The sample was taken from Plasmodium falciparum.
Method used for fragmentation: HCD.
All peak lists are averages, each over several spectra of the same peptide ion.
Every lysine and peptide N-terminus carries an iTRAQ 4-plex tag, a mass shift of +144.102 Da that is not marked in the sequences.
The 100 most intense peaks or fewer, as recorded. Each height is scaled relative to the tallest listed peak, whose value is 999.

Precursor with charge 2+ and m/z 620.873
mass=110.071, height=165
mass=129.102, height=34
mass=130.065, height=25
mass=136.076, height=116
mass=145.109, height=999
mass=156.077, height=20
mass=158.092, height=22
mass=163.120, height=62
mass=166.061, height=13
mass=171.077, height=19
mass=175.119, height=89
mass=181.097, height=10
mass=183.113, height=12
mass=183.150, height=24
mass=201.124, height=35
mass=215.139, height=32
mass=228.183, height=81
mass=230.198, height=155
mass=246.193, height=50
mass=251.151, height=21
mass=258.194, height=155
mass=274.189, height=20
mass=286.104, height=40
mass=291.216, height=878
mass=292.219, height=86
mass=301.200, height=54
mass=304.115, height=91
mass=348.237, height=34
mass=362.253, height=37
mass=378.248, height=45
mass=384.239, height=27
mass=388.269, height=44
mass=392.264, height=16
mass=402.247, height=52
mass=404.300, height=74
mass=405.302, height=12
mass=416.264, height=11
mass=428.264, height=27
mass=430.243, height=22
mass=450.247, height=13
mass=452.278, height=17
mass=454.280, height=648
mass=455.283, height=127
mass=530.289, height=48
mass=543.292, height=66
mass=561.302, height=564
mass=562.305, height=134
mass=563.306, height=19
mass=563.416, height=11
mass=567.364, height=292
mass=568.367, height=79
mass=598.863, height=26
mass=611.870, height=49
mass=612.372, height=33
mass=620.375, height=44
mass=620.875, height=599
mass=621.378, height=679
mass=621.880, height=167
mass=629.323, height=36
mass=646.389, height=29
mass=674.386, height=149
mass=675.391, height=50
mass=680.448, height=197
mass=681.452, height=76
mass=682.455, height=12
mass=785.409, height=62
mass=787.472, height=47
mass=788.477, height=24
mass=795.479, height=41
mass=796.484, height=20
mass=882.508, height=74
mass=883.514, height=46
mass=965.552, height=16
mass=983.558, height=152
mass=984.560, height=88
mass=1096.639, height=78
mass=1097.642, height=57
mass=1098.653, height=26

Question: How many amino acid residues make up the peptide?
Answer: It contains 8 residues.

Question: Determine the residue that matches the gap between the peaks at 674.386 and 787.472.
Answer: The difference is 113.086, which corresponds to leucine or isoleucine (L/I), residue mass 113.084.

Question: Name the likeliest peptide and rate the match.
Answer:
1. ITSDILYK: 99%

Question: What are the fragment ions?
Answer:
291.216	y1 +K
454.280	y2 +Y
567.364	y3 +L
680.448	y4 +I
795.479	y5 +D
882.508	y6 +S
983.558	y7 +T
258.194	b1 +I
561.302	b4 +TSD
674.386	b5 +I
787.472	b6 +L
274.189	y1-NH3
965.552	y7-H2O
428.264	b3-H2O
543.292	b4-H2O
230.198	a1
646.389	a5
611.870	precursor-H2O^2+
620.875	precursor^2+
286.104	TSD-H2O internal
304.115	TSD internal
136.076	immonium Y
145.109	intact tag
292.219	y1 iso1
455.283	y2 iso1
562.305	b4 iso1
563.306	b4 iso2
568.367	y3 iso1
612.372	precursor-H2O^2+ iso1
621.378	precursor^2+ iso1
621.880	precursor^2+ iso2
675.391	b5 iso1
681.452	y4 iso1
682.455	y4 iso2
788.477	b6 iso1
796.484	y5 iso1
883.514	y6 iso1
984.560	y7 iso1

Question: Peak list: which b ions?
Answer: b1, b4, b5 and b6.

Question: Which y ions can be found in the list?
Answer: y1, y2, y3, y4, y5, y6 and y7.